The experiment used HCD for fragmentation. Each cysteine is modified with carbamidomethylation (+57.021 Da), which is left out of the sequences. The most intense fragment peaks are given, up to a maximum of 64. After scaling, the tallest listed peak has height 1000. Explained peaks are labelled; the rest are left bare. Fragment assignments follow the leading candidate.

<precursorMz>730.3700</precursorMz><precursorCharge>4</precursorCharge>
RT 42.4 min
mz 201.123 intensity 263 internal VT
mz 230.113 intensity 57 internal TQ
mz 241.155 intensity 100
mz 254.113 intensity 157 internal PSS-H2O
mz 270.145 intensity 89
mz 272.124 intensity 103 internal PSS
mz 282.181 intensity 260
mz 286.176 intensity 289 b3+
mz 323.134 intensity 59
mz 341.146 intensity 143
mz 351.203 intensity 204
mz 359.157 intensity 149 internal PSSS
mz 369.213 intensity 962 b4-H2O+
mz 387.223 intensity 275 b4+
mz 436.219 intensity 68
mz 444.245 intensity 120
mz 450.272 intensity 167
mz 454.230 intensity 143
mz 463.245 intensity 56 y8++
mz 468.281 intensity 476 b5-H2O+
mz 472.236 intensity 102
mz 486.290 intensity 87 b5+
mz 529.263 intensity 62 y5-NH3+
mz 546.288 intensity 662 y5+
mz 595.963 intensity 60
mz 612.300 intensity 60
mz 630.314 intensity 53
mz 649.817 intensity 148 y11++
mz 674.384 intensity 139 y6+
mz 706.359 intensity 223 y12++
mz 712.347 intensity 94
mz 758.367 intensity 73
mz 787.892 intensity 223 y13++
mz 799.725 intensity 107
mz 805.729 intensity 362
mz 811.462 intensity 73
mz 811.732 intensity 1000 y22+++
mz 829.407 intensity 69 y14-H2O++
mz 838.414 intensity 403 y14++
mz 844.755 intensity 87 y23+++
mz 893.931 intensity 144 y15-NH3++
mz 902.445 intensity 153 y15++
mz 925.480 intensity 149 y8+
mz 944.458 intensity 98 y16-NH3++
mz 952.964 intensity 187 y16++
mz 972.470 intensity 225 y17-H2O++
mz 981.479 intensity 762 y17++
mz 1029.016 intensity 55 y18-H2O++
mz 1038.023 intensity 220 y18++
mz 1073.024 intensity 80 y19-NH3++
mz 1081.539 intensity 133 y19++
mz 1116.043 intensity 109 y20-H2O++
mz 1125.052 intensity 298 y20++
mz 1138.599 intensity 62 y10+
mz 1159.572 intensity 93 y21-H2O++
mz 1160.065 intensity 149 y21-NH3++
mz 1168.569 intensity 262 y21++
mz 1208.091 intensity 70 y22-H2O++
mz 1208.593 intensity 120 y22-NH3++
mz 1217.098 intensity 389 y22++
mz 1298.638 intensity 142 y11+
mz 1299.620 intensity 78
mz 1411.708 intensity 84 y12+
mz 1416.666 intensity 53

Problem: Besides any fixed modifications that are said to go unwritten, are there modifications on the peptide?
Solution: Modifications to report: none.

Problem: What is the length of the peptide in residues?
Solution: The peptide has 27 residues.

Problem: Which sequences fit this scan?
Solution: SVVTVPSSSLGTQTYICNVNHKPSNTK (0.99)

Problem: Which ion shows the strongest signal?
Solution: The signal at m/z 811.732 is annotated y22+++: the last 22 residues (PSSSLGTQTYICNVNHKPSNTK), charge 3+.

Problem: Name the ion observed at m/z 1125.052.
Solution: The ion y20++ accounts for m/z 1125.052: the last 20 residues (SSLGTQTYICNVNHKPSNTK), charge 2+.